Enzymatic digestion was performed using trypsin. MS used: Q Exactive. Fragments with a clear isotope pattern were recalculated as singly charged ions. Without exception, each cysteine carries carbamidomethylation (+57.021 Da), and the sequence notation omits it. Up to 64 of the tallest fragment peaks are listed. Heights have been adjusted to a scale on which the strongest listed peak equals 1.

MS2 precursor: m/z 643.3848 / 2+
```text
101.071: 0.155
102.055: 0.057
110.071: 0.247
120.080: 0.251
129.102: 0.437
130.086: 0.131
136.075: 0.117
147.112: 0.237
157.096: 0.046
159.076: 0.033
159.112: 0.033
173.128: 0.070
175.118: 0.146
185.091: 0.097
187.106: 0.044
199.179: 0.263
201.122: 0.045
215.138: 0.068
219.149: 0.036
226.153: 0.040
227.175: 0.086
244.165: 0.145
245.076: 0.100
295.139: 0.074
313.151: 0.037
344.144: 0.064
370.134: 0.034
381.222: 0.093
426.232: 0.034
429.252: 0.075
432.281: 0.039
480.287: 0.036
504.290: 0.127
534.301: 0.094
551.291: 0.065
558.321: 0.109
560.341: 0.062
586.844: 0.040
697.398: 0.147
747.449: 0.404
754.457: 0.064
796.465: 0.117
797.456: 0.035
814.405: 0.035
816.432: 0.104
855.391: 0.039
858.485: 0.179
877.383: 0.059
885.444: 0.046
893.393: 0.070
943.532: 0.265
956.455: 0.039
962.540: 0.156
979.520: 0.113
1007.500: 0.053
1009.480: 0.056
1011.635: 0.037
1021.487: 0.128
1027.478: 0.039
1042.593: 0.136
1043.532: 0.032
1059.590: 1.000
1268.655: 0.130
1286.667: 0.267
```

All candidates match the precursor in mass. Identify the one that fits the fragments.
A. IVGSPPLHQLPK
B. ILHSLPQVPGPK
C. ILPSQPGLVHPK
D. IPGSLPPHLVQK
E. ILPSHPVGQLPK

Candidate C: ILPSQPGLVHPK.

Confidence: firm
Ions assigned:
147.112: y1
244.165: y2
381.222: y3
480.287: y4
747.449: y7
962.540: y9
1059.590: y10
586.844: y11++
227.175: b2
1042.593: b10
129.102: y1-H2O
130.086: y1-NH3
226.153: y2-H2O
858.485: y8-NH3
199.179: a2
157.096: PS-CO internal
185.091: PS internal
295.139: PSQ-H2O internal
313.151: PSQ internal
426.232: LPSQ internal
504.290: PGLVH internal
101.071: Imm-Q
110.071: Imm-H